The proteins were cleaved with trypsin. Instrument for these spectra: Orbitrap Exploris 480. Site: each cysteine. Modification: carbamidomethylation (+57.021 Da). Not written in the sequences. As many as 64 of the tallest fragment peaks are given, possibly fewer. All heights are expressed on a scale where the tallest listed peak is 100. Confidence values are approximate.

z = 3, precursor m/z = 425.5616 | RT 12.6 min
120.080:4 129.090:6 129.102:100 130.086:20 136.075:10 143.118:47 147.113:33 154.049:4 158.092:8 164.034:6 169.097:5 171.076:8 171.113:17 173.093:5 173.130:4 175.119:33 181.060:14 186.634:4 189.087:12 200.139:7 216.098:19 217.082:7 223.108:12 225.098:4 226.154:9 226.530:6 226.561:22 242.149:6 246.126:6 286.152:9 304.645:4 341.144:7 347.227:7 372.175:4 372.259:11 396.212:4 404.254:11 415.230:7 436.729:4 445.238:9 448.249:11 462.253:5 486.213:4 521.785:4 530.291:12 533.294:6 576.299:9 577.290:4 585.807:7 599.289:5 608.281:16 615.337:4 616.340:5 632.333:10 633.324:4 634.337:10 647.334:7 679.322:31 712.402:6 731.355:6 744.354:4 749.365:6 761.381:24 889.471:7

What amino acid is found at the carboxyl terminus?
It is lysine (K).

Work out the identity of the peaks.
ion	m/z
y(1) +K	147.11
y(3) +SL	347.23
y(4) +D	462.25
y(5) +N	576.30
y(6) +A	647.33
y(7) +N	761.38
y(8) +K	889.47
y(8)++	445.24
y(10)++ +GL	530.29
b(2) +SQ	216.10
y(1)-H2O	129.10
y(1)-NH3	130.09
y(7)-NH3	744.35
y(8)-NH3++	436.73
y(10)-NH3++	521.79
y(11)-NH3++	585.81

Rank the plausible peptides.
SQGLKNANDSLK - high
Probably co-isolated: AKTNLDTEGTVK (3+, m/z 426.23): b(2) 200.14, b(4) 415.23, y(5) 533.29, y(6) 634.34, y(7) 749.37